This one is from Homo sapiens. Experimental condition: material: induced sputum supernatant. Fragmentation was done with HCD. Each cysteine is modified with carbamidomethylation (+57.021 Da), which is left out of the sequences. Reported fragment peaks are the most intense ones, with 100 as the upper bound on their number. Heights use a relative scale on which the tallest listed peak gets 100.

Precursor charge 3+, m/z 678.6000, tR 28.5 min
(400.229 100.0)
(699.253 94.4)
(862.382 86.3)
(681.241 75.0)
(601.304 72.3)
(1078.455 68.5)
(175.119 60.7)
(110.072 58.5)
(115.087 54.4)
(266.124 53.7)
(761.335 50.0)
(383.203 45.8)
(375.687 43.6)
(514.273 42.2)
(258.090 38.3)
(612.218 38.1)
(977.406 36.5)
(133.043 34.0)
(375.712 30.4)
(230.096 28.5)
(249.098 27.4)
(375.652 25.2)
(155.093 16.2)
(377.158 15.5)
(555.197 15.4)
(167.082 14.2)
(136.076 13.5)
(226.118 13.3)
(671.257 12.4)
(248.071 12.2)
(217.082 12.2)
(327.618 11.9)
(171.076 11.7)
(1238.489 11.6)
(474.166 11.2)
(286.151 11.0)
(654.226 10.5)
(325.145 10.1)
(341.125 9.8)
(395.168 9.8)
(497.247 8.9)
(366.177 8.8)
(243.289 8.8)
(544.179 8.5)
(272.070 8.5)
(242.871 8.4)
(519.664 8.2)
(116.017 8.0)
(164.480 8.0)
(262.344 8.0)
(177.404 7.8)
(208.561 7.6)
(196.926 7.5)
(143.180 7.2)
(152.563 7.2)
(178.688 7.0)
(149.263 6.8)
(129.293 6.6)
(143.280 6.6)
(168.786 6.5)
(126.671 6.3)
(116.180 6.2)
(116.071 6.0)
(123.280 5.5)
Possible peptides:
  HQECGSPCTDTCSNPQR | confident, 99%
Calculated mass: 2032.7786 Da
Error: -0.2 ppm
Matched intensity: 74%
Cleavages seen: 14 of 16
Protein match: Mucin-5B (MUC5B, Q9HC84)
Protein positions: 335-351
Neutral mass: 2032.778 Da
Fragment assignments:
m/z 400.229: y3
m/z 699.253: b6
m/z 862.382: y7
m/z 681.241: b6-18
m/z 601.304: y5
m/z 1078.455: y9
m/z 175.119: y1
m/z 110.072: immonium H
m/z 266.124: b2
m/z 761.335: y6
m/z 383.203: y3-17
m/z 514.273: y4
m/z 258.090: PC internal
m/z 612.218: b5
m/z 977.406: y8
m/z 133.043: immonium C(cam)
m/z 230.096: PC-28 internal
m/z 249.098: b2-17
m/z 377.158: b3-18
m/z 555.197: b4
m/z 226.118: PQ internal
m/z 671.257: a6
m/z 248.071: CS internal
m/z 217.082: TD internal
m/z 1238.489: y10
m/z 474.166: PCTD internal
m/z 286.151: y2-17
m/z 341.125: b6-18^2
m/z 395.168: b3
m/z 497.247: y4-17